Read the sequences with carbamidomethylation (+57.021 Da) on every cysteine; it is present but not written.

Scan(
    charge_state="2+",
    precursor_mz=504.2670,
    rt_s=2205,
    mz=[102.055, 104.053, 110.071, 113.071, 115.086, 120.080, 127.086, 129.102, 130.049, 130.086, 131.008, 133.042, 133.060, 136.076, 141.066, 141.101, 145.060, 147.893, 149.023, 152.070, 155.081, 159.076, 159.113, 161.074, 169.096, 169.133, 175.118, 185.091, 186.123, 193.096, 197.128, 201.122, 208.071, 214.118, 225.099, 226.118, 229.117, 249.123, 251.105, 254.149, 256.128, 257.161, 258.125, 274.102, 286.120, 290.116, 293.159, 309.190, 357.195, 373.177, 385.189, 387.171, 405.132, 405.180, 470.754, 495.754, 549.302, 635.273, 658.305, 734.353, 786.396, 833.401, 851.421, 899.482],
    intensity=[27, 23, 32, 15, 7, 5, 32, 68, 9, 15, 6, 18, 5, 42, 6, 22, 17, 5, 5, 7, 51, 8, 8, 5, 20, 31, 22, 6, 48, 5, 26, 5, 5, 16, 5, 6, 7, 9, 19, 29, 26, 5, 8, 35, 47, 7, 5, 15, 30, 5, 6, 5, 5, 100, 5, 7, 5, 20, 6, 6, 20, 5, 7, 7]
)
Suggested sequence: RYEGEVVR, tentative, 45%
Observed mass: 1006.519 Da
Ions assigned: 175.118 [y1+], 851.421 [y7+], 635.273 [b5+], 734.353 [b6+], 833.401 [b7+], 257.161 [y2-NH3+], 495.754 [parent-NH3++], 102.055 [imm. E], 136.076 [imm. Y]

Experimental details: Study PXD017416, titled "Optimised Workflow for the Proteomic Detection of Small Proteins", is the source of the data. The sample material stems from Bacillus subtilis subsp. subtilis str. 168. The sample: strain: 168 trp+; material: cells (intracellular proteins); extract: Lys-C digest; method: Q Exactive, HCD. Fragmentation = HCD.